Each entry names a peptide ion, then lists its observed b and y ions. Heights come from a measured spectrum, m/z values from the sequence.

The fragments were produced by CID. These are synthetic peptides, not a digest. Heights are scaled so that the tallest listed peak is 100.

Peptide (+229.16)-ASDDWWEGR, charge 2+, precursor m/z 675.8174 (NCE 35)
232.140 12 y2
301.207 4 b1
361.183 1 y3
388.239 3 b2
503.266 37 b3
547.262 3 y4
618.293 92 b4
733.342 100 y5
804.373 14 b5
848.369 36 y6
963.396 2 y7
990.452 13 b6
1050.427 8 y8
1119.495 30 b7
1176.516 6 b8

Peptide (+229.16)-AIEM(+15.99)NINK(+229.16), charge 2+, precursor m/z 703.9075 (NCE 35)
301.207 50 b1
376.276 50 y1
414.291 50 b2
490.319 50 y2
543.334 100 b3
864.481 50 y5

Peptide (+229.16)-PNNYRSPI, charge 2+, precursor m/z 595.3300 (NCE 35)
229.155 18 y2
316.187 7 y3
327.223 1 b1
432.222 24 y7(2+)
437.740 100 b5(2+)
441.266 7 b2
472.288 20 y4
481.256 52 b6(2+)
529.783 54 b7(2+)
555.309 23 b3
635.351 6 y5
718.372 17 b4
749.394 5 y6
863.437 4 y7
874.473 5 b5
961.505 14 b6

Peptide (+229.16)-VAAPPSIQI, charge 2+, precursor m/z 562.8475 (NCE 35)
260.160 35 y2
329.239 3 b1
373.245 4 y3
400.276 32 b2
460.277 1 y4
471.313 58 b3
557.329 3 y5
568.366 2 b4
654.382 34 y6
725.419 3 y7
752.450 20 b6
865.534 100 b7
993.593 3 b8

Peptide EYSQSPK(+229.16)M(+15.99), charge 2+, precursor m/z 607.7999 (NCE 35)
293.113 2 b2
354.202 12 y4(2+)
380.145 5 b3
418.231 10 y5(2+)
461.747 27 y6(2+)
508.204 8 b4
523.311 8 y2
525.277 27 b7(2+)
543.279 20 y7(2+)
595.236 18 b5
620.364 100 y3
707.396 52 y4
835.455 5 y5
922.487 8 y6
1049.547 8 b7

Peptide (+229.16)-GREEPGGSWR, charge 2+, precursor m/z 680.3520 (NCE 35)
287.192 1 b1
361.198 3 y2
443.293 10 b2
448.230 2 y3
456.740 2 b7(2+)
500.256 3 b8(2+)
505.252 3 y4
537.260 3 y9(2+)
562.273 3 y5
572.335 22 b3
593.296 11 b9(2+)
659.326 100 y6
701.378 41 b4
788.369 10 y7
798.431 2 b5
855.452 3 b6
912.474 2 b7
917.411 8 y8
999.506 3 b8
1185.585 9 b9

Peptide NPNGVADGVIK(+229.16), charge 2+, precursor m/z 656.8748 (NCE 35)
212.103 5 b2
326.146 4 b3
376.276 65 y1
383.167 5 b4
465.795 7 y7(2+)
482.236 31 b5
489.360 100 y2
494.305 4 y8(2+)
551.327 16 y9(2+)
553.273 20 b6
588.428 18 y3
599.853 89 y10(2+)
645.450 42 y4
668.300 13 b7
725.321 5 b8
760.477 51 y5
824.390 33 b9
831.514 98 y6
930.582 9 y7
937.474 22 b10
987.604 45 y8
1101.646 5 y9

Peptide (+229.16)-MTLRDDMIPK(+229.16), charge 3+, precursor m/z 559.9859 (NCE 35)
237.168 3 y2(2+)
361.211 1 b1
366.225 4 b4(2+)
376.276 14 y1
423.739 14 b5(2+)
462.258 1 b2
473.328 64 y2
474.257 14 y6(2+)
481.252 100 b6(2+)
546.773 19 b7(2+)
552.308 1 y7(2+)
575.342 3 b3
586.413 6 y3
603.315 13 b8(2+)
608.850 1 y8(2+)
651.841 1 b9(2+)
659.374 4 y9(2+)
717.453 35 y4
832.480 3 y5
947.507 1 y6
961.497 3 b6
1092.538 1 b7
1205.622 3 b8

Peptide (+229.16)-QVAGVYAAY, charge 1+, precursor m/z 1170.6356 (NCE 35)
358.229 10 b1
457.297 19 b2
528.334 21 b3
585.356 35 b4
586.287 1 y5
684.424 75 b5
813.414 1 y8
847.488 76 b6
918.525 100 b7
989.562 100 b8

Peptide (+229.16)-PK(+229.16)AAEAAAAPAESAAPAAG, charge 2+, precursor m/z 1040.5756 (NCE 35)
315.166 2 y4
620.377 6 b9(2+)
704.422 2 b11(2+)
768.943 10 b12(2+)
812.459 10 b13(2+)
826.555 1 b4
841.405 6 y10
847.978 26 b14(2+)
883.496 100 b15(2+)
912.442 2 y11
967.541 12 b17(2+)
1003.060 22 b18(2+)
1097.672 3 b7
1168.709 8 b8
1239.746 31 b9
1407.836 2 b11
1536.879 2 b12
1623.911 1 b13
1694.948 3 b14
1765.985 11 b15

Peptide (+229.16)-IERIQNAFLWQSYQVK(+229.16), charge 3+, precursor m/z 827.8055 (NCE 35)
302.205 1 y3(2+)
343.254 2 b1
376.276 28 y1
383.737 1 y4(2+)
427.253 1 y5(2+)
435.274 3 b5(2+)
472.297 12 b2
475.344 12 y2
491.282 2 y6(2+)
492.295 3 b6(2+)
527.814 6 b7(2+)
584.322 16 y7(2+)
601.348 19 b8(2+)
603.403 14 y3
628.398 2 b3
657.890 34 b9(2+)
714.398 4 y9(2+)
741.482 6 b4
749.916 3 y10(2+)
750.930 18 b10(2+)
766.466 17 y4
806.938 100 y11(2+)
814.959 34 b11(2+)
853.498 26 y5
858.475 16 b12(2+)
869.541 7 b5
870.967 3 y12(2+)
927.509 2 y13(2+)
940.007 6 b13(2+)
981.557 15 y6
983.584 7 b6
1004.036 14 b14(2+)
1005.560 5 y14(2+)
1053.570 19 b15(2+)
1054.621 8 b7
1070.081 2 y15(2+)
1167.636 10 y7
1201.689 4 b8
1280.720 5 y8
1314.773 10 b9
1498.826 6 y10
1500.852 7 b10

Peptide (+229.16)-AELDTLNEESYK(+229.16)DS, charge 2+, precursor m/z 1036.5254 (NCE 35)
301.207 12 b1
430.250 24 b2
543.334 18 b3
578.335 15 y3
658.361 100 b4
741.398 44 y4
759.409 18 b5
828.430 35 y5
872.493 21 b6
926.491 35 b12(2+)
957.473 24 y6
984.004 12 b13(2+)
986.536 21 b7
1086.515 9 y7
1115.578 12 b8
1200.558 15 y8
1244.621 15 b9
1313.642 6 y9
1414.690 29 y10
1529.717 3 y11